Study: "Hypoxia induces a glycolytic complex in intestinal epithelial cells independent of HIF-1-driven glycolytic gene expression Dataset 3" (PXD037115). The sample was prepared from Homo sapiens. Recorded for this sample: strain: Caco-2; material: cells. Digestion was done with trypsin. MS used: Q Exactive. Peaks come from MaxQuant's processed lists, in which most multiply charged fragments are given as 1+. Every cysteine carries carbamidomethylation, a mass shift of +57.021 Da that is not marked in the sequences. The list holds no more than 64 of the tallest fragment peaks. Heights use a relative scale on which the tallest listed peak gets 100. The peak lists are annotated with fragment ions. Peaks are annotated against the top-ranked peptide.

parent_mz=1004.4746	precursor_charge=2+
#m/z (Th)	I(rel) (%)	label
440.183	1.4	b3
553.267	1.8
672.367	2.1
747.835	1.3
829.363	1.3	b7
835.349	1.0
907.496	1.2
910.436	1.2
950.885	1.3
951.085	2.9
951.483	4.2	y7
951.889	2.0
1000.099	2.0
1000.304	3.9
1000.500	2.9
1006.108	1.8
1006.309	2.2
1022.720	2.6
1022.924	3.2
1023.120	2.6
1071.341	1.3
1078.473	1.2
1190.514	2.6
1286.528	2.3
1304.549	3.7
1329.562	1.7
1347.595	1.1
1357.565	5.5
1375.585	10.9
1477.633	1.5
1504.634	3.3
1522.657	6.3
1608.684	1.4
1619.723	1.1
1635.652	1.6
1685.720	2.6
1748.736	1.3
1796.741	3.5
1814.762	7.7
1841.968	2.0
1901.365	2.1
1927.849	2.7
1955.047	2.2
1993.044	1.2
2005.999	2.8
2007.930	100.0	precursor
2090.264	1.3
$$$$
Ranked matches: {"EYFGQFGEVKECLVM[Oxidation]R": "uncertain, 60%"}